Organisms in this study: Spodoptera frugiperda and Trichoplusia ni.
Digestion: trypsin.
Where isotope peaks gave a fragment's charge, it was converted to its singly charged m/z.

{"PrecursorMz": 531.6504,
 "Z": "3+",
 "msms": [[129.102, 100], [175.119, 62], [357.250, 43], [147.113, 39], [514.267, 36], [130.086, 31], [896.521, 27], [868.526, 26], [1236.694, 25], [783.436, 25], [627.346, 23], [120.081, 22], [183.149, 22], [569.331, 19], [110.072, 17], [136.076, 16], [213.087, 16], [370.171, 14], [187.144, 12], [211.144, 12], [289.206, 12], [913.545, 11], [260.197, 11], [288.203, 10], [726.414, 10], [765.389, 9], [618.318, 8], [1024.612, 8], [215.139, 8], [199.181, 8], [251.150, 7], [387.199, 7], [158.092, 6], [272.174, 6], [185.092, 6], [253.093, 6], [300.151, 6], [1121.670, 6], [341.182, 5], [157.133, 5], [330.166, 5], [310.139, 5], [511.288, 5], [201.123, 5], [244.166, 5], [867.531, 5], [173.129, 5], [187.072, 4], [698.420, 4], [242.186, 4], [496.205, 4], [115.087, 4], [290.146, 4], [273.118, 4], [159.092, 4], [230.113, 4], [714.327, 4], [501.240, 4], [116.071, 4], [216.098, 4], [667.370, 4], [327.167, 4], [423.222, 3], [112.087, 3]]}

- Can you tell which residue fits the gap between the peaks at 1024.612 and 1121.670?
  The spacing of 97.058 matches proline (P), whose residue mass is 97.053.

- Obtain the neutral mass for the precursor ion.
  It comes to 1591.929 Da, via (m/z − 1.00728) × 3.

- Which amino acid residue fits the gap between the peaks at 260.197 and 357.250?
  The gap amounts to 97.053; the matching residue is proline (P) at residue mass 97.053.

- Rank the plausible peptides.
  #1 LREDIVGLKPDPLK	near certain

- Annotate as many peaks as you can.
  m/z 112.09: imm(R-NH3)
m/z 129.10: y1-H2O
m/z 130.09: y1-NH3
m/z 147.11: y1
m/z 242.19: y2-H2O
m/z 260.20: y2
m/z 310.14: internal-PDP
m/z 341.18: internal-KPD
m/z 357.25: y3
m/z 423.22: internal-PDPL
m/z 514.27: b4
m/z 569.33: y5
m/z 627.35: b5
m/z 698.42: a6
m/z 726.41: b6
m/z 783.44: b7
m/z 867.53: y8
m/z 868.53: a8
m/z 896.52: b8
m/z 1024.61: b9
m/z 1121.67: b10
m/z 1236.69: b11

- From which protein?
  Scavenger receptor class B member 1 (LOC118280286, A0A9R0DJ25, Spodoptera frugiperda), residues 438 to 451 (other genes whose proteins hold it: 1).